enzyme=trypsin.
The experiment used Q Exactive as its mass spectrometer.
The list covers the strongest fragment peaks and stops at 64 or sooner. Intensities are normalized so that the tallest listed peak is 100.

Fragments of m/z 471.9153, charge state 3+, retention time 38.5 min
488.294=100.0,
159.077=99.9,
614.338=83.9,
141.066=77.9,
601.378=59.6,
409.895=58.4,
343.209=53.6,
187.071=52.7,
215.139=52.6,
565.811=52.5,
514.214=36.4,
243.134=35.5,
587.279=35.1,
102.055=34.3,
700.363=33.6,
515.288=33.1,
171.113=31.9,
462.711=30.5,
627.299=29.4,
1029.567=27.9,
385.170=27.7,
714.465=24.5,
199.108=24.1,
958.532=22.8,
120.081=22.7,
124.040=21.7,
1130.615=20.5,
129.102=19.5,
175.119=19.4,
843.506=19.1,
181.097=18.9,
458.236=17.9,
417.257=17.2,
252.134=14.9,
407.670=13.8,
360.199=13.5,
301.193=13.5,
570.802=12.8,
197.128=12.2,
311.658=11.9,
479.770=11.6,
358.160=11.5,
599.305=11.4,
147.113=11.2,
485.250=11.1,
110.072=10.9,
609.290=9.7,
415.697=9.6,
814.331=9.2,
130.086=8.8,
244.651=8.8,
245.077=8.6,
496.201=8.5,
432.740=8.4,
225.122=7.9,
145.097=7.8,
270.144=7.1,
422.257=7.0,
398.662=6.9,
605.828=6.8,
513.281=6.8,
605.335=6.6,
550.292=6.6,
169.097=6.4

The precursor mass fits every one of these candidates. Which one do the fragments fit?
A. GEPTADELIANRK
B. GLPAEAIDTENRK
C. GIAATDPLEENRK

A, GEPTADELIANRK. b and y ions matched in the spectrum: 18 for A, 3 for B and 3 for C.

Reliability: almost certain
Assignments: 102.055 -> imm E | 129.102 -> y1-H2O | 130.086 -> y1-NH3 | 147.113 -> y1 | 159.077 -> a2 | 171.113 -> int PT-CO | 181.097 -> int PT-H2O | 187.071 -> b2 | 199.108 -> int PT | 244.651 -> y4++ | 245.077 -> int DE | 252.134 -> int PTA-H2O | 270.144 -> int PTA | 301.193 -> y5++ | 358.160 -> int DEL | 385.170 -> b4 | 409.895 -> y11+++ | 417.257 -> y3 | 422.257 -> y7++ | 479.770 -> y8++ | 488.294 -> y4 | 514.214 -> int PTADE | 515.288 -> y9++ | 565.811 -> y10++ | 601.378 -> y5 | 605.335 -> y11-H2O++ | 605.828 -> y11-NH3++ | 614.338 -> y11++ | 627.299 -> int PTADEL | 714.465 -> y6 | 843.506 -> y7 | 958.532 -> y8 | 1029.567 -> y9 | 1130.615 -> y10
Likely interfering peptide: ELLEDPAR [z=2] - 175.119 -> y1 | 243.134 -> b2 | 343.209 -> y3 | 458.236 -> y4 | 587.279 -> y5 | 700.363 -> y6